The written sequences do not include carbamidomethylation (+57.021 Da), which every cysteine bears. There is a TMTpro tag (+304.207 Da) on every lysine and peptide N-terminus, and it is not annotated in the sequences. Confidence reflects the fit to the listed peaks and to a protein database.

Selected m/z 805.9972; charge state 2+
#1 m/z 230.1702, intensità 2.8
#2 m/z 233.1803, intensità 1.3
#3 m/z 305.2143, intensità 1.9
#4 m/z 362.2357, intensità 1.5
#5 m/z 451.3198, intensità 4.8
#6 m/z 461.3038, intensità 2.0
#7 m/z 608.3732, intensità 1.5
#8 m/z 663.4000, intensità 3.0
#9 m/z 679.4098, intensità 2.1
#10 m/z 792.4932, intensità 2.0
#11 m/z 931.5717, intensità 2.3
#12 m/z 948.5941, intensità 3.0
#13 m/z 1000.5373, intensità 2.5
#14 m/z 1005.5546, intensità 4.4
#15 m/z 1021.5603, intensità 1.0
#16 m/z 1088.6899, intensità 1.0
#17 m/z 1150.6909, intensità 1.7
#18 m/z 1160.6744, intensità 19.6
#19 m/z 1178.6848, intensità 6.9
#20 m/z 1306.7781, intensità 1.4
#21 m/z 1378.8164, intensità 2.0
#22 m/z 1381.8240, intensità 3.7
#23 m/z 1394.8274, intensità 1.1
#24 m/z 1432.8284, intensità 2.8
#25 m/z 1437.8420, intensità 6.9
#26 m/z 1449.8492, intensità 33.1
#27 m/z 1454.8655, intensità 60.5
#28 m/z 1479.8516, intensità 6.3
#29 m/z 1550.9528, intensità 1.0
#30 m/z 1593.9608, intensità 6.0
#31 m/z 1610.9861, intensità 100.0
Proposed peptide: GVFAIRPDK
ID confidence: 0.90
Theoretical neutral mass: 1609.9801 Da
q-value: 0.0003
Protein match: NADH-cytochrome b5 reductase (LOC103065095, A0A9F5N0A7)
Position in protein: 174-182
Species: Python bivittatus
Measured neutral mass: 1609.980 Da
Annotation: 305.2143 = cleaved tag, 362.2357 = b1, 451.3198 = y1, 461.3038 = b2, 608.3732 = b3, 663.4000 = y3, 679.4098 = b4, 792.4932 = b5, 931.5717 = b6-NH3, 948.5941 = b6, 1150.6909 = y7, 1160.6744 = b8, 1610.9861 = p

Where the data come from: Organism of origin: Python bivittatus. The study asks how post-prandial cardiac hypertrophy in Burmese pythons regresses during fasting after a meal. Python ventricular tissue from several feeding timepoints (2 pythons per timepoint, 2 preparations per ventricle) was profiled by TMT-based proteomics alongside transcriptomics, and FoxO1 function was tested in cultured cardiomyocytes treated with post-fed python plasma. Sample conditions: material: heart ventricle tissue; mixed: pooled feeding timepoints (TMT multiplex). Proteolysis was carried out with trypsin. The instrument used was Q Exactive HF-X. Peaks come from MaxQuant's processed lists, in which most multiply charged fragments are given as 1+.